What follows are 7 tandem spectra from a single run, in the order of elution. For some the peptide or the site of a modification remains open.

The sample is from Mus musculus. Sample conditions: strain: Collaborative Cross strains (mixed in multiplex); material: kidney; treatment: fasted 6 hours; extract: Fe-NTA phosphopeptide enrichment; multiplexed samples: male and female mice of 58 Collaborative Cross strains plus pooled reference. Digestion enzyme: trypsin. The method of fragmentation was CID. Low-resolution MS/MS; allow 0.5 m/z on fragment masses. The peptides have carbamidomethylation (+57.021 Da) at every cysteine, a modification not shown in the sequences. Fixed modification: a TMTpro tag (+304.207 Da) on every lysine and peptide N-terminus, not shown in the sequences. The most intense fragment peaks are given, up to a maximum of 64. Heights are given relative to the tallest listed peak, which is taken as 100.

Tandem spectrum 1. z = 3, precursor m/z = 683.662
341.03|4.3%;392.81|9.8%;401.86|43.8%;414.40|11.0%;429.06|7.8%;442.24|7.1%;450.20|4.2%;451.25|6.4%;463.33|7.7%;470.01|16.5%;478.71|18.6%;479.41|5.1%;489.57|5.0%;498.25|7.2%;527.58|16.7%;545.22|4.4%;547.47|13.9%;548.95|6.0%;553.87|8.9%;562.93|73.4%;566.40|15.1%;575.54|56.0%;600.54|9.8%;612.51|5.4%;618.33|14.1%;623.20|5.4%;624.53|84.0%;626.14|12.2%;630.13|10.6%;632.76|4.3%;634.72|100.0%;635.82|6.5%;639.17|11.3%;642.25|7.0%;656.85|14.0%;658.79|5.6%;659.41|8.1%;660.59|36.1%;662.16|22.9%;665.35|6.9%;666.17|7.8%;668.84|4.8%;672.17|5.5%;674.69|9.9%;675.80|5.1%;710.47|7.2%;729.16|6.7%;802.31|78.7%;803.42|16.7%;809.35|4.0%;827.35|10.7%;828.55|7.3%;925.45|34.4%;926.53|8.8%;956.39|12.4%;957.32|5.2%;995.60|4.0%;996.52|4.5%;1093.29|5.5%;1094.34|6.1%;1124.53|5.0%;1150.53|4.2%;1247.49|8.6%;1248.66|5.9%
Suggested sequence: HSASDPGPAPVVNSS(+79.97)SR
Confidence in the match: doubtful, 35%
Also possible: HSASDPGPAPVVNSSS(+79.97)R (doubtful, 35%); HSASDPGPAPVVNS(+79.97)SSR (doubtful, 25%)
The site of the modification is ambiguous.
Organism: Mus musculus; Observed mass: 2047.964 Da
Annotated peaks (best match):
m/z 624.53: y_12 2+
m/z 802.31: b_5
m/z 562.93: b_9 2+
m/z 575.54: y_11 2+ or y_12-H3PO4 2+
m/z 401.86: b_5 2+
m/z 660.59: b_11 2+
m/z 925.45: y_8
m/z 478.71: b_7 2+
m/z 527.58: b_8 2+
m/z 803.42: b_5 M+1
m/z 547.47: y_10 2+
m/z 956.39: b_7
m/z 414.40: y_8-H3PO4 2+ or a_1
m/z 827.35: y_8-H3PO4
m/z 630.13: y_5
m/z 553.87: b_9-H2O 2+
m/z 926.53: y_8 M+1
m/z 1247.49: y_12
m/z 429.06: y_3
m/z 463.33: y_8 2+
m/z 710.47: b_12 2+
m/z 442.24: b_1
m/z 729.16: y_6
m/z 1248.66: y_12 M+1
m/z 1093.29: y_10
m/z 957.32: b_7 M+1
m/z 1124.53: b_9
m/z 996.52: y_9
m/z 632.76: y_13-H3PO4 2+
m/z 1150.53: y_11
m/z 995.60: y_10-H3PO4

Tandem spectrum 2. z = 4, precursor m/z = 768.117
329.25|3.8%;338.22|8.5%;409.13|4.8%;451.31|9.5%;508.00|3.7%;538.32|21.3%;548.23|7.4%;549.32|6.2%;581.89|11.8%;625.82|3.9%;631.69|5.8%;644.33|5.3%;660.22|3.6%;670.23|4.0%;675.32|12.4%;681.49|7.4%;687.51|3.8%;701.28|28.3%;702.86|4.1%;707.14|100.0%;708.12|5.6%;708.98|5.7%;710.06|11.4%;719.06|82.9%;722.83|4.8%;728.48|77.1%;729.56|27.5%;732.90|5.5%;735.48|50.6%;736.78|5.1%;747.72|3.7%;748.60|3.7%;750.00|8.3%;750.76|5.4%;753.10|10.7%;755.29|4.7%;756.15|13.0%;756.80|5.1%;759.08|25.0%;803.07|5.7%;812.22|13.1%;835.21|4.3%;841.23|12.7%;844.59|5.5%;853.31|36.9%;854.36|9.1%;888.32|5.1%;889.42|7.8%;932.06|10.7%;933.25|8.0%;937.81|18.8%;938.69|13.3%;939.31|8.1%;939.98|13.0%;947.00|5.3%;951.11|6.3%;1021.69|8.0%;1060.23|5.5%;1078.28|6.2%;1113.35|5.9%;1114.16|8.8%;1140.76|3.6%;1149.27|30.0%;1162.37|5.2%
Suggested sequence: GS(+79.97)YGSDPEEEEYRQQLAAHSK
Confidence in the match: tentative, 50%
Also possible: GSYGS(+79.97)DPEEEEYRQQLAAHSK (doubtful, 35%)
The site of the modification is ambiguous.
Organism: Mus musculus; Observed mass: 3068.439 Da
Annotated peaks (best match):
m/z 707.14: y_15 3+
m/z 728.48: y_4-H2O
m/z 853.31: b_6-H3PO4
m/z 1149.27: b_18-H3PO4 2+
m/z 729.56: y_4-H2O M+1
m/z 538.32: y_2
m/z 812.22: b_19-H3PO4 3+
m/z 841.23: b_20-H3PO4 3+
m/z 675.32: y_3
m/z 451.31: y_1
m/z 854.36: b_6-H3PO4 M+1
m/z 338.22: y_3 2+
m/z 1021.69: b_15-H3PO4 2+
m/z 1078.28: b_16-H3PO4 2+
m/z 1113.35: b_17-H3PO4 2+
m/z 1060.23: y_15 2+
m/z 947.00: y_13 2+

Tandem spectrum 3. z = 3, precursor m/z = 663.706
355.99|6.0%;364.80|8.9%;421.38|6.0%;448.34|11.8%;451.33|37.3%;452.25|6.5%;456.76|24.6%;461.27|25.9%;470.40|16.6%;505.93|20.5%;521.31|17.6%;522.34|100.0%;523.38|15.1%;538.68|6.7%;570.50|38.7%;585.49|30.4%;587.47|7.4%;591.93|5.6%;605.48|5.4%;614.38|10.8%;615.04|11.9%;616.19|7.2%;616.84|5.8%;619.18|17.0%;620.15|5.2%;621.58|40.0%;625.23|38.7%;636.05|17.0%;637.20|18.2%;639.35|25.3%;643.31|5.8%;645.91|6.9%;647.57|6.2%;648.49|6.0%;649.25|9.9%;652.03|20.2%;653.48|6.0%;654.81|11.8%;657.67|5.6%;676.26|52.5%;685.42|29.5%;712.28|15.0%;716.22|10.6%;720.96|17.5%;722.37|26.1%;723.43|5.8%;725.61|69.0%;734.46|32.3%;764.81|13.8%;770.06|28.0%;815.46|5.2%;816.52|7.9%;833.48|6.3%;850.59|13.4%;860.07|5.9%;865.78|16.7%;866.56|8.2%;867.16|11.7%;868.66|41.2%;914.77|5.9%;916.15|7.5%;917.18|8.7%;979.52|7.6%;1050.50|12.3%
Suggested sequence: RPS(+79.97)TIAEQTVAK
Confidence in the match: tentative, 55%
Also possible: RPST(+79.97)IAEQTVAK (tentative, 40%)
The site of the modification is ambiguous.
Organism: Mus musculus; Observed mass: 1988.096 Da
Annotated peaks (best match):
m/z 522.34: y_2
m/z 725.61: b_10-H2O 2+ or b_3
m/z 621.58: y_3
m/z 570.50: b_7 2+
m/z 451.33: y_1
m/z 734.46: b_10 2+
m/z 585.49: b_8-H3PO4 2+
m/z 770.06: b_11 2+
m/z 722.37: y_4
m/z 461.27: b_1
m/z 456.76: b_6-H3PO4 2+
m/z 505.93: b_6 2+
m/z 521.31: b_7-H3PO4 2+
m/z 720.96: b_11-H3PO4 2+
m/z 636.05: b_9-H3PO4 2+
m/z 470.40: b_5 2+
m/z 523.38: y_2 M+1
m/z 764.81: y_11 2+
m/z 850.59: y_5
m/z 1050.50: y_7
m/z 716.22: y_10 2+ or y_11-H3PO4 2+
m/z 364.80: b_4-H3PO4 2+
m/z 979.52: y_6
m/z 452.25: y_1 M+1
m/z 833.48: y_5-NH3
m/z 421.38: b_5-H3PO4 2+
m/z 723.43: y_4 M+1

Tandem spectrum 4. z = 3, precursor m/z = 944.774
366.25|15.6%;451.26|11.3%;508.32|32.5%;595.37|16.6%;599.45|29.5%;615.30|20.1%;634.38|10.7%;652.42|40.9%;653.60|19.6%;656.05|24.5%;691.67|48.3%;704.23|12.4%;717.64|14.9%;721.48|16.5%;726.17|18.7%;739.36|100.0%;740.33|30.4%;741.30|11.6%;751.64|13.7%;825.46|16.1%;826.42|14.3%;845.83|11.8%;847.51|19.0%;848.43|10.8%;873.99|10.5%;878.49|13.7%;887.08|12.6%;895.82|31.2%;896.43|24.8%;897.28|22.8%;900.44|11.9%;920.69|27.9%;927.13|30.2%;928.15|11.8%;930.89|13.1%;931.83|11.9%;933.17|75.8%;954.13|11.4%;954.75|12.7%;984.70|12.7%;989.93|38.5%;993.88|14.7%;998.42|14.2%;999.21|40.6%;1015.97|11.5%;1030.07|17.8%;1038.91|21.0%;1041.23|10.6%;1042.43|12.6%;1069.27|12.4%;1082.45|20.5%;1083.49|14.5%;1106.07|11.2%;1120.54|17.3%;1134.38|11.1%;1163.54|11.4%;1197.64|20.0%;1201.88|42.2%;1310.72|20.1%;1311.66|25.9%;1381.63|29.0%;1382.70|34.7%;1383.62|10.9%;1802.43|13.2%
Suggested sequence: TYANAEQDLASEDDS(+79.97)VSGSGK
Confidence in the match: tentative, 50%
Also possible: TYANAEQDLAS(+79.97)EDDSVSGSGK (tentative, 45%)
The site of the modification is ambiguous.
Organism: Mus musculus; Observed mass: 2831.300 Da
Annotated peaks (best match):
m/z 739.36: y_5
m/z 691.67: b_10 2+
m/z 652.42: y_4
m/z 508.32: y_2
m/z 740.33: y_5 M+1
m/z 599.45: b_8 2+
m/z 1381.63: b_10
m/z 1082.45: b_7
m/z 1310.72: b_9
m/z 1197.64: b_8
m/z 653.60: y_4 M+1
m/z 726.17: y_11 2+ or b_11-H2O 2+
m/z 1120.54: y_8
m/z 595.37: y_3
m/z 721.48: y_5-H2O
m/z 825.46: b_5
m/z 1083.49: b_7 M+1
m/z 930.89: y_15-H2O 2+
m/z 1042.43: b_17-H3PO4 2+
m/z 451.26: y_1
m/z 634.38: y_4-H2O

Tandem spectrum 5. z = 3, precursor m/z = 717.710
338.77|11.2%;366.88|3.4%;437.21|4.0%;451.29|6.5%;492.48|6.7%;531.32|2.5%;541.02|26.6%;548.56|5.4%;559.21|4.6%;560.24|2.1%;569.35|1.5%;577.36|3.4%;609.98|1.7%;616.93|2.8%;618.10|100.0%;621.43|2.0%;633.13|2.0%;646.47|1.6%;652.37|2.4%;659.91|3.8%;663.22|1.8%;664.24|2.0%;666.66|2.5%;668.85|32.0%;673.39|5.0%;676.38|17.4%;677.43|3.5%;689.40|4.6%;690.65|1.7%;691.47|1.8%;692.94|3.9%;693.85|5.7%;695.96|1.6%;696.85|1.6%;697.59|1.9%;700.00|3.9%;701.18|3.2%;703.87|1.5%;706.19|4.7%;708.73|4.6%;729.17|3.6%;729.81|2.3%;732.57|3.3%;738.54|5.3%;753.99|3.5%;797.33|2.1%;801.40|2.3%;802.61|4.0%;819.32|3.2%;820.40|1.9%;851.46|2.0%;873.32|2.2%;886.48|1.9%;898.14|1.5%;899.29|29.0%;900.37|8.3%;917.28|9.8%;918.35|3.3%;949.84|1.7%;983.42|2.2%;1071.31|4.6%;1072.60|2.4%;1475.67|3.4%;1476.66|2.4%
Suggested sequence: CSS(+79.97)PTPGPPPLPQK
Confidence in the match: leaning, 65%
Also possible: CS(+79.97)SPTPGPPPLPQK (doubtful, 30%)
The site of the modification is ambiguous.
Organism: Mus musculus; Observed mass: 2150.108 Da
Annotated peaks (best match):
m/z 618.10: y_9 2+
m/z 668.85: y_10 2+
m/z 899.29: b_5-H2O
m/z 541.02: y_7 2+
m/z 676.38: y_3
m/z 338.77: y_3 2+
m/z 917.28: b_5
m/z 900.37: b_5-H2O M+1
m/z 451.29: y_1
m/z 1071.31: b_7
m/z 689.40: b_11-H3PO4 2+
m/z 437.21: a_1
m/z 677.43: y_3 M+1
m/z 1475.67: b_11
m/z 918.35: b_5 M+1
m/z 819.32: b_5-H3PO4
m/z 1476.66: b_11 M+1
m/z 983.42: y_6
m/z 820.40: b_5-H3PO4 M+1

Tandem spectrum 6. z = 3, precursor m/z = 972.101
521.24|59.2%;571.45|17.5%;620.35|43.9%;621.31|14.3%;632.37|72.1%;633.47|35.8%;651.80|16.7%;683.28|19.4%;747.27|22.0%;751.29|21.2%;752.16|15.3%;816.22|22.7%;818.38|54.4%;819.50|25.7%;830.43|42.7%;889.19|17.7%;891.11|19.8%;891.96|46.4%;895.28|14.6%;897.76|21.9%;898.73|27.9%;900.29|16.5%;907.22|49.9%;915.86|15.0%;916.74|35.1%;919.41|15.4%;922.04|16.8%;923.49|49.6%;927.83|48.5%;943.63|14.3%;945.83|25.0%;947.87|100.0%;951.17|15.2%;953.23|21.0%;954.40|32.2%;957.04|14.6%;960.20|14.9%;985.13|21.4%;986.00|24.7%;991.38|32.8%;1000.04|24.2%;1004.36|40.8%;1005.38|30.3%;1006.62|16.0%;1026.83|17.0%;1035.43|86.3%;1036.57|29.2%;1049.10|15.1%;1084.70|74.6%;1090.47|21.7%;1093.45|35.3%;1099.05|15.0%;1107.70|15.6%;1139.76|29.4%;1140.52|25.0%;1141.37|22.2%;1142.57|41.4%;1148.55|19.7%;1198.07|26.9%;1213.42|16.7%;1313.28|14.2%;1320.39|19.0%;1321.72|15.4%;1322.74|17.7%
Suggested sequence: TDVPLSS(+79.97)AEEAECHWADTELNR
Confidence in the match: leaning, 65%
Also possible: TDVPLS(+79.97)SAEEAECHWADTELNR (doubtful, 35%)
The site of the modification is ambiguous.
Organism: Mus musculus; Observed mass: 2913.281 Da
Annotated peaks (best match):
m/z 1035.43: b_16-H3PO4 2+
m/z 1084.70: b_16 2+
m/z 632.37: y_5
m/z 521.24: b_2
m/z 818.38: y_7
m/z 620.35: b_3
m/z 830.43: b_5
m/z 1004.36: y_8
m/z 633.47: y_5 M+1
m/z 1093.45: b_17-H3PO4 2+
m/z 1005.38: y_8 M+1
m/z 819.50: y_7 M+1
m/z 747.27: y_6
m/z 751.29: y_12 2+
m/z 571.45: y_9 2+
m/z 1321.72: b_21-H3PO4 2+
m/z 1049.10: b_15 2+
m/z 915.86: y_15 2+
m/z 621.31: b_3 M+1

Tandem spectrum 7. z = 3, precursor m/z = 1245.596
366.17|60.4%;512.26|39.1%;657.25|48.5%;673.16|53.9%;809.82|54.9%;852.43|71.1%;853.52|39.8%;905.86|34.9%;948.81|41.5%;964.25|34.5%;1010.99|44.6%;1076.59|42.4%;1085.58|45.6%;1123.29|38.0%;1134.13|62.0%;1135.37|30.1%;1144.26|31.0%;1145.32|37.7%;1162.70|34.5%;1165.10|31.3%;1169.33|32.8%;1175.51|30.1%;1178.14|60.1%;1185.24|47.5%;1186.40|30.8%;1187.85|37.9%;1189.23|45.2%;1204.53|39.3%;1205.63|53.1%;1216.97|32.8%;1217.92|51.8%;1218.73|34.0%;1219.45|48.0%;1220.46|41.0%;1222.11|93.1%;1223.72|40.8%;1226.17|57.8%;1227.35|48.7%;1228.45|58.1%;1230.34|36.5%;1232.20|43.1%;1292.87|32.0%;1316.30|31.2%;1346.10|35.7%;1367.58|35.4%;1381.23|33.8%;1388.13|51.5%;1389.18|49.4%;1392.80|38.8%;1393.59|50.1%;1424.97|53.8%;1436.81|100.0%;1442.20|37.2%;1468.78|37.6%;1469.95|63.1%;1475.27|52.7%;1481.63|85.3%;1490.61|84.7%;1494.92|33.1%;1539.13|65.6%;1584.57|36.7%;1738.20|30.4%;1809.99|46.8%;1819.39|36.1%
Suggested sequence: TSSDS(+79.97)ALHTSVMNPNPQDTYPGPTPPSVLPSR
Confidence in the match: doubtful, 25%
Also possible: TS(+79.97)SDSALHTSVMNPNPQDTYPGPTPPSVLPSR (doubtful, 20%); TSS(+79.97)DSALHTSVMNPNPQDTYPGPTPPSVLPSR (doubtful, 20%); TSSDSALHTS(+79.97)VMNPNPQDTYPGPTPPSVLPSR (doubtful, 10%); none of these (doubtful, 25%)
The site of the modification is ambiguous.
Observed mass: 3733.766 Da
Annotated peaks (best match):
m/z 1490.61: b_25 2+ or b_26-H3PO4 2+
m/z 852.43: y_8
m/z 1539.13: b_26 2+
m/z 1134.13: b_18 2+
m/z 1226.17: y_23 2+
m/z 1010.99: y_19 2+
m/z 1076.59: b_17 2+
m/z 853.52: y_8 M+1
m/z 1204.53: y_12
m/z 1468.78: y_14
m/z 1442.20: b_24 2+
m/z 1367.58: y_13